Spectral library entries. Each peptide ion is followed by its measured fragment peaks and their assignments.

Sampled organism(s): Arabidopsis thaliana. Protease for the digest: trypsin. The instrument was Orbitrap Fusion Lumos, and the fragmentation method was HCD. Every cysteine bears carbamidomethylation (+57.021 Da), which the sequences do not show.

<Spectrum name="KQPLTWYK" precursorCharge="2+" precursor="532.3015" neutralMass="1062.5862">
<mz>102.055 110.071 120.081 129.102 130.087 136.076 147.113 157.097 171.113 173.056 173.129 175.119 178.340 178.360 181.098 185.129 199.108 201.124 216.134 222.123 235.145 239.151 240.135 257.162 263.140 272.138 310.178 401.213 402.247 414.206 416.250 423.214 429.201 432.218 435.235 459.247 496.255 510.783 517.276 523.777 547.299 564.279 597.306 602.817 628.313 645.332 648.336 662.336 665.326 676.358 685.329 692.343 702.354 748.369 766.373 776.362 784.398 801.422 805.430 807.439 863.426 878.436 918.469 964.484</mz>
<height>6 3 5 47 4 57 11 4 16 5 47 10 5 6 5 3 15 10 4 5 96 10 11 6 60 3 4 5 12 12 5 4 4 66 18 4 5 5 9 3 3 8 5 4 3 9 4 4 43 5 4 3 98 4 35 7 4 100 5 41 43 4 6 14</height>
<label>"" "" "" "y1-H2O" "y1-NH3" "immonium Y" "y1" "" "" "" "" "" "" "" "" "" "" "" "" "" "" "b2-H2O" "b2-NH3" "b2" "" "" "y2" "" "" "" "" "" "" "" "" "b7++" "y3" "" "" "" "" "" "y4" "" "" "" "" "" "" "" "" "" "" "" "" "" "" "" "" "y6" "" "" "y7-NH3" ""</label>
</Spectrum>
Match probability: 0.99